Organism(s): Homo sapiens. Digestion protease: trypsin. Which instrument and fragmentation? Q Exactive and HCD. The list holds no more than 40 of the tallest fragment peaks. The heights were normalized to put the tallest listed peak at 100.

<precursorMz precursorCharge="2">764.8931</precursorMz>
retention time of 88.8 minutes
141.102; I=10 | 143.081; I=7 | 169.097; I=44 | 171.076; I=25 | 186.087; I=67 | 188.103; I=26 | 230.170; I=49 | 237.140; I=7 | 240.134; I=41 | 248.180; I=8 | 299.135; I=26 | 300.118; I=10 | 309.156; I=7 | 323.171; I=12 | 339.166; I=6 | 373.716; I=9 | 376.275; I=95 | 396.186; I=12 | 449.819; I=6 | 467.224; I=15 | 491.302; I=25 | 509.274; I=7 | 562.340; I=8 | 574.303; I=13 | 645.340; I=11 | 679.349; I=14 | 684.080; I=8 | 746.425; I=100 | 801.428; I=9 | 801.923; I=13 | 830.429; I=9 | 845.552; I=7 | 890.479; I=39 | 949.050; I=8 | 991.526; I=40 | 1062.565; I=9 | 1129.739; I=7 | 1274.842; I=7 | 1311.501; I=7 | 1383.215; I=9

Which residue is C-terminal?
Lysine, written K.

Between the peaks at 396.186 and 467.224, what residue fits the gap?
The gap equals 71.038 and corresponds to alanine (A), which has a residue mass of 71.037.

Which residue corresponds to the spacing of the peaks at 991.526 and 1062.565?
The peaks are 71.039 apart, matching alanine (A) with residue mass 71.037.

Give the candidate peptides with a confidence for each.
  [+42.0106]-AGQPAATGSPSADK[+229.1629] (confidence 0.99)

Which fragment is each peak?
376.275 (y1) | 491.302 (y2) | 562.340 (y3) | 746.425 (y5) | 890.479 (y7) | 991.526 (y8) | 1062.565 (y9) | 171.076 (b2) | 299.135 (b3) | 396.186 (b4) | 467.224 (b5) | 143.081 (a2) | 141.102 (int(PA-CO)) | 169.097 (int(PA)) | 186.087 (int(GQ)) | 240.134 (int(PAA)) | 230.170 (whole tag)

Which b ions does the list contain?
b2, b3, b4 and b5.

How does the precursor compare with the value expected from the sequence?
The theoretical m/z is 764.8939, which gives an error of -1.0 ppm.